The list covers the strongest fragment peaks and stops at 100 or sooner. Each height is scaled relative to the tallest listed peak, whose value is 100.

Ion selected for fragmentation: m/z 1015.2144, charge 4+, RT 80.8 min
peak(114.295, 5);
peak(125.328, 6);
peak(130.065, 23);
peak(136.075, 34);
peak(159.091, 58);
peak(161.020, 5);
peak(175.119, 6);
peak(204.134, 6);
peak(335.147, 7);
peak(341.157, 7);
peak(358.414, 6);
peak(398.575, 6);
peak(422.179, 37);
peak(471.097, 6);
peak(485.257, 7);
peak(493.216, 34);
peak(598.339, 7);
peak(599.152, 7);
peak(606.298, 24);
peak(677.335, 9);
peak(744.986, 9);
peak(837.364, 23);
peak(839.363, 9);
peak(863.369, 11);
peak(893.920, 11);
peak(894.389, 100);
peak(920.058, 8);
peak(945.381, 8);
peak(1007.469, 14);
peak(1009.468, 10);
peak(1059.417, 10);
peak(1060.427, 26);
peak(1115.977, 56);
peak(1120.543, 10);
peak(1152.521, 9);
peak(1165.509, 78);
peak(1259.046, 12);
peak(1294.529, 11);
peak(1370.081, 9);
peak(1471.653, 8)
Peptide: HGEWTTTDDDITTDHYTQIVWATSYLIGC(cam)AIASC(cam)R, 90%
Formula: C176H261N47O60S2 | Matched intensity: 70% | Cleavages seen: 14 of 34 | Source protein: Cysteine-rich secretory protein 1 (CRISP1, P54107) | Stretches of unproven order: H1-Q18, A22-Y25
Explained peaks: 894.389 = y8, 1165.509 = b20^2, 159.091 = imm(W), 1115.977 = b19^2, 422.179 = y3, 136.075 = imm(Y), 493.216 = y4, 606.298 = y5, 837.364 = y7, 1007.469 = y9, 1059.417 = b18^2, 1120.543 = y10, 677.335 = y6, 839.363 = b21^3, 335.147 = y2, 175.119 = y1

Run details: The analysed material came from Homo sapiens. Experimental condition: material: ejaculated spermatozoa. The protease used was trypsin. MS/MS fragmentation: HCD.